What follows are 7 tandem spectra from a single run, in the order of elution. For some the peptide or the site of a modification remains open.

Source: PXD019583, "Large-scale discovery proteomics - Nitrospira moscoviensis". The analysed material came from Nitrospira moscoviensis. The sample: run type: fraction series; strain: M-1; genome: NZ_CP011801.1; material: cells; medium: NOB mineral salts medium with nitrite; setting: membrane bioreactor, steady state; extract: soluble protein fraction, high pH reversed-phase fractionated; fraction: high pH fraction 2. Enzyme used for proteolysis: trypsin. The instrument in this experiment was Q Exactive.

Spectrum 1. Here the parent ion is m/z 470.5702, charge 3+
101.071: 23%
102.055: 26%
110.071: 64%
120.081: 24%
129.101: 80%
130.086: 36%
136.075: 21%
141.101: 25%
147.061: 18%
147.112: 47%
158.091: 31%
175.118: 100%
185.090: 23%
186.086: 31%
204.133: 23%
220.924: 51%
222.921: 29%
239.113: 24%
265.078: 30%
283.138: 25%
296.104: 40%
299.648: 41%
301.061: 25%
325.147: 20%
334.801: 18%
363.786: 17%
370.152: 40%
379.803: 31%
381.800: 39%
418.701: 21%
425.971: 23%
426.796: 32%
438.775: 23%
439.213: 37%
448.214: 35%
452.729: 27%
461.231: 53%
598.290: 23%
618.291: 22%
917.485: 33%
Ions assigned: no assignments
Peptide call: no reliable match

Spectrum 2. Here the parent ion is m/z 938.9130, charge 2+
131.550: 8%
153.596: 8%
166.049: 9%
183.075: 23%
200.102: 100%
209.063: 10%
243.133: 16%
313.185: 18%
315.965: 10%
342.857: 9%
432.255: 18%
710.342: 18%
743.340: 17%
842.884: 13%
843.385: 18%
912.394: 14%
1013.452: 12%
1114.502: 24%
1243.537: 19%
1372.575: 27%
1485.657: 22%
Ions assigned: no assignments
Peptide call: no reliable match

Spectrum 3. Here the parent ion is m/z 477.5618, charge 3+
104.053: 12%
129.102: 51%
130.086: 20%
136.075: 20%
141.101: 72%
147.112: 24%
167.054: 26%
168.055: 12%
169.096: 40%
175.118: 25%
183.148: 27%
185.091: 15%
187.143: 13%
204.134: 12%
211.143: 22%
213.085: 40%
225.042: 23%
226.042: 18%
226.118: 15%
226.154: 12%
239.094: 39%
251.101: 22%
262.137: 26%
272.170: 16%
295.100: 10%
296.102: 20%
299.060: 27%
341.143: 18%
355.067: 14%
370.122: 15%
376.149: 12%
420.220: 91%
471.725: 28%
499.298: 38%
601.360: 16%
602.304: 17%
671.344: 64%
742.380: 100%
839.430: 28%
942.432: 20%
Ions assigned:
* 147.11 = y1 +K
* 262.14 = y2 +D
* 602.30 = y5 +PKD
* 942.43 = y8 +PEN
* 471.73 = y8 2+
* 211.14 = b2 +LP
* 129.10 = y1-H2O
* 130.09 = y1-NH3
* 183.15 = a2
* 136.08 = Imm-Y
Peptide call: LPDYPENPKDDK 90%
Bonds covered: 5 of 11; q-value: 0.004; Protein match: Isocitrate dehydrogenase [NADP] (idh, A0A0K2G8E9); Residues: 108-119; Species: Nitrospira moscoviensis; Residues whose order the peaks leave open: L1-P2, D3-Y4, P5-N7, P8-D10
Apparently also in the isolation window: IPAGDNLPR, charge 2, m/z 476.76; its peaks: y1 175.12, y2 272.17, y4 499.30, y6 671.34, y7 742.38, y8 839.43

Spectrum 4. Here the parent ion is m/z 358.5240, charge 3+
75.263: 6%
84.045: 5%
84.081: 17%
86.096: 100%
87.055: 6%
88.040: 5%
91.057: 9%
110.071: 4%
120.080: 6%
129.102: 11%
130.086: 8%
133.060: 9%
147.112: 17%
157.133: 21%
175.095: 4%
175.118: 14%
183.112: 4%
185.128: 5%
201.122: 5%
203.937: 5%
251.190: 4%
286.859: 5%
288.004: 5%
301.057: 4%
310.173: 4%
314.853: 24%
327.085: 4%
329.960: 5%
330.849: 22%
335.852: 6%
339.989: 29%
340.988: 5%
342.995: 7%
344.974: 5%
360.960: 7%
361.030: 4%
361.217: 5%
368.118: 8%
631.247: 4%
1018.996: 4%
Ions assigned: no assignments
Peptide call: no reliable match

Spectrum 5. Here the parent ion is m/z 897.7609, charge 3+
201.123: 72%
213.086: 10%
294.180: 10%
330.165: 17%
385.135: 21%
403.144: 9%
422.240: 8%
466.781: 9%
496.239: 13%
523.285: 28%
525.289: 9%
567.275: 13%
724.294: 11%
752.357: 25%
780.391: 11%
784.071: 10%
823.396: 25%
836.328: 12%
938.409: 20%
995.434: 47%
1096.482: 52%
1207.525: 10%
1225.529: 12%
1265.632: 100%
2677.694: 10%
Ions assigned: no assignments
Peptide call: no peptide assigned

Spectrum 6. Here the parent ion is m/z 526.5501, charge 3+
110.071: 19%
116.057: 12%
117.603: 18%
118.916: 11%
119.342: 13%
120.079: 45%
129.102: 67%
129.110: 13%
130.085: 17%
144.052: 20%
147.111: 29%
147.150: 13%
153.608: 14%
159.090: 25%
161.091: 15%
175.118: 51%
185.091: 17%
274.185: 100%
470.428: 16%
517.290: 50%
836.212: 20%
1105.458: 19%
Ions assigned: no assignments
Peptide call: no confident match

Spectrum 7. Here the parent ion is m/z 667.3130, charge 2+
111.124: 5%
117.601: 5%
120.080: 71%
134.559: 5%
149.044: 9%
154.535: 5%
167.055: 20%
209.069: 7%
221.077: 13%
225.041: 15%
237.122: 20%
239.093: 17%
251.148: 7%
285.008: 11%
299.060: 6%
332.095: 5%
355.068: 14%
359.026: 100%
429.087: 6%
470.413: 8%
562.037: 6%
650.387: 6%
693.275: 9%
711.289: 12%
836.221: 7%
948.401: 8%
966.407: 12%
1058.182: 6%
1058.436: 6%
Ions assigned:
* 237.12 = y2 +FA
* 251.15 = b2 +IH
* 711.29 = b6
* 693.28 = b6-H2O
* 966.41 = b9-H2O
* 120.08 = Imm-F
Peptide call: IHEDESVSSLFA 75%